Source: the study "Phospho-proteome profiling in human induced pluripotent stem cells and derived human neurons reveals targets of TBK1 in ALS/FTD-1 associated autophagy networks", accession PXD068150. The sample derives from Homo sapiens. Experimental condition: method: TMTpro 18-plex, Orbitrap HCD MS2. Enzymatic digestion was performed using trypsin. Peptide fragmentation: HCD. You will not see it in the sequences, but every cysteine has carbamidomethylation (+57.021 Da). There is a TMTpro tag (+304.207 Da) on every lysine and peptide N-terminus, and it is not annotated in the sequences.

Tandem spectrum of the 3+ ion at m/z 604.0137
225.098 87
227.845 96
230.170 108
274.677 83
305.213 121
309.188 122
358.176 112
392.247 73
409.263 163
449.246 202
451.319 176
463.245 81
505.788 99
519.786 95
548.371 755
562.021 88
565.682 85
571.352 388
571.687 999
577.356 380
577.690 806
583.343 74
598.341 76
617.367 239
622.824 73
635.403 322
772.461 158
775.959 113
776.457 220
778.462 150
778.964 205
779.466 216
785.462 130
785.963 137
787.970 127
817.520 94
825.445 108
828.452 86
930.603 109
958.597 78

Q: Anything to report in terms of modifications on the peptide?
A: Yes. To be listed: phosphorylation on S3.

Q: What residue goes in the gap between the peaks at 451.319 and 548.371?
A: Difference 97.052, in line with proline (P) (residue mass 97.053).

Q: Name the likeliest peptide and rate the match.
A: SRS[Phospho]PIIHSPK (prob. 99%)

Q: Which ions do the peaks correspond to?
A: 451.319 [y1+] | 548.371 [y2+] | 635.403 [y3+] | 772.461 [y4+] | 392.247 [b1+] | 274.677 [b2++] | 358.176 [b3++] | 463.245 [b5++] | 519.786 [b6++] | 617.367 [b3-H3PO4+] | 309.188 [b3-H3PO4++] | 622.824 [b8-H2O++] | 571.352 [p-H3PO4+++] | 598.341 [p-NH3+++] | 305.213 [cleaved tag]

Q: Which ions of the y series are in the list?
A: y1, y2, y3 and y4.

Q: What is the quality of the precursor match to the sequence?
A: Using the theoretical m/z of 604.0126, one obtains an error of +1.9 ppm.

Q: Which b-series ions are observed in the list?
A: b1, b2, b3, b5 and b6.